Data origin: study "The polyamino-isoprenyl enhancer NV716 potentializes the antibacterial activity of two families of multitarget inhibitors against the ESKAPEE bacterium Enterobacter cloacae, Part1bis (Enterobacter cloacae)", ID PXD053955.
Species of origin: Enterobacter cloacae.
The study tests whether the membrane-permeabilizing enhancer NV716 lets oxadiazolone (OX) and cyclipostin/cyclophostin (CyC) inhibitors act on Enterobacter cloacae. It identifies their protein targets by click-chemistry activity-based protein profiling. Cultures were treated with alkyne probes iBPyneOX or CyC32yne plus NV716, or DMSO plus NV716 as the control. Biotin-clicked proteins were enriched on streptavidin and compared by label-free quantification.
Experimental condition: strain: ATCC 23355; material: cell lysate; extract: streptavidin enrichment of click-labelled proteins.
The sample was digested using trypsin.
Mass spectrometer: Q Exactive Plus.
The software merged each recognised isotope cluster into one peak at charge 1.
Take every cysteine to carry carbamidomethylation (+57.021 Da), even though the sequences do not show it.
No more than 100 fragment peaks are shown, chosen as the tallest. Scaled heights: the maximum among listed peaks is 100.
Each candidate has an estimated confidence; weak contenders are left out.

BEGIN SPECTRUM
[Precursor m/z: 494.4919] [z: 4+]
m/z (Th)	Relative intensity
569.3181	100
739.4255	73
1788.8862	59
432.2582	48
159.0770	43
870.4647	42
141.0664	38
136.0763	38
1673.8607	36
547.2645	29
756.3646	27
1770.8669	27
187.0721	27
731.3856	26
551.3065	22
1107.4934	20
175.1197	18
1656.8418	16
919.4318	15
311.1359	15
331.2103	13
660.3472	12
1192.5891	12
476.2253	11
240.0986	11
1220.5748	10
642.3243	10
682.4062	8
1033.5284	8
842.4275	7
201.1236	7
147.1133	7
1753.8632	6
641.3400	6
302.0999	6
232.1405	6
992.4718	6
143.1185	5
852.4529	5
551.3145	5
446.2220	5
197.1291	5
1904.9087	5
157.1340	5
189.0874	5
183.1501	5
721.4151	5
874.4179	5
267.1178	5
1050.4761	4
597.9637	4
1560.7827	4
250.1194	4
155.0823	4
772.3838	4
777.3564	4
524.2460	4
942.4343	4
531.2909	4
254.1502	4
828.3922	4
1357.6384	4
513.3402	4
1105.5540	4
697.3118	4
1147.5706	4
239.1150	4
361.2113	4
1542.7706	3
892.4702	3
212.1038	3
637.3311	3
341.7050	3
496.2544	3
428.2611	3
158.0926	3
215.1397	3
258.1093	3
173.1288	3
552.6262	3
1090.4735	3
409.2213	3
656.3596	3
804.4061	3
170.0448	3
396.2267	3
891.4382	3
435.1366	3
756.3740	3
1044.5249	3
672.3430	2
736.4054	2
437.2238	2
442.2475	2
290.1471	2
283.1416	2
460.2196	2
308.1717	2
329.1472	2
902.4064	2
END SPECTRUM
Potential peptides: {"GEDLREQNYMGIHTVGR": "confident"}
Theoretical neutral mass: 1973.9378 Da | Precursor mass error: +0.4 ppm | Explained intensity: 61% | Bonds covered: 13 of 16 | Protein match: Peptidase B (pepB, A0A427KIS4) | Order not fixed by the main ion series: G1-E2, R5-Q7
Peak assignments: y1 (175.1197); y2 (232.1405); y3 (331.2103); y4 (432.2582); y5 (569.3181); y6 (682.4062); y6++ (341.7050); y7 (739.4255); y8 (870.4647); y9 (1033.5284); y10 (1147.5706); y13 (1560.7827); y14 (1673.8607); y15 (1788.8862); b2 (187.0721); b3 (302.0999); b7 (828.3922); b8 (942.4343); y1-NH3 (158.0926); y5-H2O (551.3065); y7-H2O (721.4151); y7-H2O++ (361.2113); y8-H2O (852.4529); y13-H2O (1542.7706); y13-NH3++ (772.3838); y14-NH3 (1656.8418); y15-H2O (1770.8669); a2 (159.0770); internal-TV-CO (173.1288); internal-TV (201.1236); internal-HT (239.1150); internal-EQ-H2O (240.0986); internal-EQ (258.1093); internal-GIH (308.1717); internal-GIHT (409.2213); immonium Y (136.0763)